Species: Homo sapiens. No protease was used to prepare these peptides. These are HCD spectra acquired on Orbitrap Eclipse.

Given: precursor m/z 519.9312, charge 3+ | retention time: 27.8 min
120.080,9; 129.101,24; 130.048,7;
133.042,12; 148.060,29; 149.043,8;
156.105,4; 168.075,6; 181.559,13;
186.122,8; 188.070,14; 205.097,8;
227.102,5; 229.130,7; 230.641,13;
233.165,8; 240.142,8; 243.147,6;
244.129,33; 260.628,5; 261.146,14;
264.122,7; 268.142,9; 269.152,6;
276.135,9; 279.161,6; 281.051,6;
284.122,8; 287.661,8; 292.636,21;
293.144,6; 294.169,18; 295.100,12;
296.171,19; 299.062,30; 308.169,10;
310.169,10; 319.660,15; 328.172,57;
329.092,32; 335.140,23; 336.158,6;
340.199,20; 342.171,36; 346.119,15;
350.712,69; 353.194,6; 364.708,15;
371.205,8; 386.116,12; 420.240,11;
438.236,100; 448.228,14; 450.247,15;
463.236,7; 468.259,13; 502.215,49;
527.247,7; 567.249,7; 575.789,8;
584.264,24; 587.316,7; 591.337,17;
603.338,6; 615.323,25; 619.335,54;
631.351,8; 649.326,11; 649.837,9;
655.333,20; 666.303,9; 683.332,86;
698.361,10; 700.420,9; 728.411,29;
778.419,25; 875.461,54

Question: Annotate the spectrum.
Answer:
| m/z | ion |
|---|---|
| 148.060 | y1 +E |
| 261.146 | y2 +I |
| 778.419 | y7 |
| 875.461 | y8 +P |
| 438.236 | y8 2+ |
| 186.122 | b2 +KG |
| 527.247 | b5 +M[+15.9949]HG |
| 264.122 | b5 2+ |
| 584.264 | b6 +G |
| 292.636 | b6 2+ |
| 683.332 | b7 +V |
| 342.171 | b7 2+ |
| 575.789 | b12 2+ |
| 649.326 | b13 2+ +F |
| 130.048 | y1-H2O |
| 227.102 | b4-NH3 2+ |
| 284.122 | b6-NH3 2+ |
| 619.335 | b7-CH4SO |
| 666.303 | b7-NH3 |
| 655.333 | a7 |
| 243.147 | GGK internal |
| 340.199 | PGGK internal |
| 371.205 | GGKQ internal |
| 468.259 | PGGKQ internal |
| 615.323 | PGGKQF internal |
| 120.080 | immonium F |

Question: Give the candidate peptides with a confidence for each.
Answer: KGM[+15.9949]HGGVPGGKQFIE
Est. probability: 98%
Other possibilities: none

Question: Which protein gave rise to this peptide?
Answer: Extracellular glycoprotein lacritin (LACRT, Q9GZZ8), residues 104 to 118.

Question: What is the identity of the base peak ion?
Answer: Peak at m/z 438.236, assigned y8 2+: the last 8 residues (PGGKQFIE), charge 2+.